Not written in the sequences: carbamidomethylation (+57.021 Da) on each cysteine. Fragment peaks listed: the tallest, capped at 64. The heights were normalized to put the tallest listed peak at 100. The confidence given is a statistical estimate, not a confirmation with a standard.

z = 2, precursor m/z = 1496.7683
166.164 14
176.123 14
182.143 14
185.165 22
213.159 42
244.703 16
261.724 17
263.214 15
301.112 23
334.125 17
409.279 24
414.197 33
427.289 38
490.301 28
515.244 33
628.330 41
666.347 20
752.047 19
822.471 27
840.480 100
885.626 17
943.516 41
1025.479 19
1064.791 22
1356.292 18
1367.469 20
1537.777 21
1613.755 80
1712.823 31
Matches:
- VILTLDNAIPTEVPAEEEDQLLNEAQK (60%)
Precursor neutral mass: 2991.522 Da
Explained peaks: 185.165 [a2+], 213.159 [b2+], 301.112 [internal-DNA], 409.279 [b4-H2O+], 414.197 [internal-LDNA], 427.289 [b4+], 822.471 [b8-H2O+], 840.480 [b8+], 943.516 [y8+], 1613.755 [y14+], 1712.823 [y15+]

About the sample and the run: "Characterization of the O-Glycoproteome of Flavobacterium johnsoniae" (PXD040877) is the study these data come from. The specimen is from Flavobacterium johnsoniae UW101. Experimental condition: strain: UW101; extract: SDS-PAGE gel bands, trypsin digest. Proteolysis was carried out with trypsin. Instrument used: Orbitrap Fusion Lumos.